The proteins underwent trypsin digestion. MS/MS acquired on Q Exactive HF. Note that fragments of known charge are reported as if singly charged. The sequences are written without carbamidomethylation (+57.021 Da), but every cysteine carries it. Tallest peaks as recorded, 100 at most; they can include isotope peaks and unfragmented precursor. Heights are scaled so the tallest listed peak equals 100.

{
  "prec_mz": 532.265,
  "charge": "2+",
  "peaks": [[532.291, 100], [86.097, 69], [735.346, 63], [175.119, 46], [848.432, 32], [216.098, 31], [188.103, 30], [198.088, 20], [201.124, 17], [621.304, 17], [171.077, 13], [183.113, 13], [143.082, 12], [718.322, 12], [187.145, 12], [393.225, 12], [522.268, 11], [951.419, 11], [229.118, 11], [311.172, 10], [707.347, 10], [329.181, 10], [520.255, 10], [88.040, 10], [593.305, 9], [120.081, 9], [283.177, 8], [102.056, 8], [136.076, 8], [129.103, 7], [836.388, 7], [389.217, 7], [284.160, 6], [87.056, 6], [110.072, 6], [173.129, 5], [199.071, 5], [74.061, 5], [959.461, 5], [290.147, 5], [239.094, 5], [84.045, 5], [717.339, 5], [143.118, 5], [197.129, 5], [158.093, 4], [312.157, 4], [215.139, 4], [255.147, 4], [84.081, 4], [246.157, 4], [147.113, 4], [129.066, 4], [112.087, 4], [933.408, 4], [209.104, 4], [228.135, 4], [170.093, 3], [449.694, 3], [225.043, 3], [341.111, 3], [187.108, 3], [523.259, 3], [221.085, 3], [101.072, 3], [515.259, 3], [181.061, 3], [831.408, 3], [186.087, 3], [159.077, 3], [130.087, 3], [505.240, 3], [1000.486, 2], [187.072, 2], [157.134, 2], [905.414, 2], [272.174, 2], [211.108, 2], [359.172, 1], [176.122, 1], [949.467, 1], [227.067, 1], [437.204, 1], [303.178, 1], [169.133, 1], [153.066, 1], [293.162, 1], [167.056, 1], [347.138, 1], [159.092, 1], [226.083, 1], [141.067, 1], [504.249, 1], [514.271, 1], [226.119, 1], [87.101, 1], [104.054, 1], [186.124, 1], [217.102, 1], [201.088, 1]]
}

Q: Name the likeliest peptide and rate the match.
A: NTINTMVDR, very strong

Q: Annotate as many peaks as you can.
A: 86.097 [Imm-L/I] | 735.346 [y6] | 175.119 [y1] | 848.432 [y7] | 216.098 [b2] | 188.103 [a2] | 198.088 [b2-H2O] | 621.304 [y5] | 718.322 [y6-NH3] | 187.145 [int(TI-CO)] | 311.172 [b3-H2O] | 329.181 [b3] | 520.255 [y4] | 88.040 [Imm-D] | 389.217 [y3] | 87.056 [a1] | 199.071 [b2-NH3] | 74.061 [Imm-T] | 290.147 [y2] | 717.339 [y6-H2O] | 197.129 [int(TI-H2O)] | 158.093 [y1-NH3] | 312.157 [b3-NH3] | 215.139 [int(TI)] | 112.087 [Imm-R-NH3] | 228.135 [int(IN)] | 523.259 [p-H2O(2+)] | 831.408 [y7-NH3] | 359.172 [y6-H2O(2+)] | 176.122 [y1 M+1] | 347.138 [int(NTM)] | 87.101 [Imm-L/I M+1] | 104.054 [Imm-M] | 217.102 [b2 M+1]

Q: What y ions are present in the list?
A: y1, y2, y3, y4, y5, y6 and y7.

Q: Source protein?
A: histidine kinase (SMACR_00616, A0A8S8ZHC5), residues 495 to 503.